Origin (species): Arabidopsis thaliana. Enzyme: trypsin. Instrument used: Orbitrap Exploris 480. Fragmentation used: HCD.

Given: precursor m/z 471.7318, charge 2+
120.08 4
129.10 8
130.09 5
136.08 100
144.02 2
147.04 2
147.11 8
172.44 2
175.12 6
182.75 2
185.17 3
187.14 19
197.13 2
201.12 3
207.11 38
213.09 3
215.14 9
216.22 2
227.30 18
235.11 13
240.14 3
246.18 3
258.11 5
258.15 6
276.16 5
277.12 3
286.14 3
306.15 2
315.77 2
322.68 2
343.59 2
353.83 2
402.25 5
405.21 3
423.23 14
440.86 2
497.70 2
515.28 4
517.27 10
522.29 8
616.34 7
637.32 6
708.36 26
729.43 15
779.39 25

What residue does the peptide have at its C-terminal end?
Lysine (K).

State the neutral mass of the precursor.
It comes to 941.449 Da, via (m/z − 1.00728) × 2.

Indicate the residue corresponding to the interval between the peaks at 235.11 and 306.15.
Measured gap 71.04 versus residue mass 71.04: a match to alanine (A).

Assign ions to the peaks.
{"y1 +K": 147.11, "y2 +E": 276.16, "y3 +F": 423.23, "y4 +V": 522.29, "y5 +D": 637.32, "y6 +A": 708.36, "y7 +A": 779.39, "b2 +YA": 235.11, "b3 +A": 306.15, "y1-H2O": 129.10, "y1-NH3": 130.09, "y2-H2O": 258.15, "y3-H2O": 405.21, "a2": 207.11, "internal AAD": 258.11, "internal FE": 277.12, "internal ADV": 286.14, "F immonium": 120.08, "Y immonium": 136.08}

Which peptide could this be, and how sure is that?
#1 YAADVFEK (confidence 99%)

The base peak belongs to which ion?
The signal at m/z 136.08 is annotated Y immonium: the immonium ion of tyrosine.

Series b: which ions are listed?
b2 and b3.

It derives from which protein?
Superoxide dismutase [Mn] 2, mitochondrial (MSD2, Q9LYK8), residues 226 to 233; number of other genes with the same peptide: 1.

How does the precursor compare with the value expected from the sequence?
The error is -0.4 ppm relative to the theoretical m/z of 471.7320.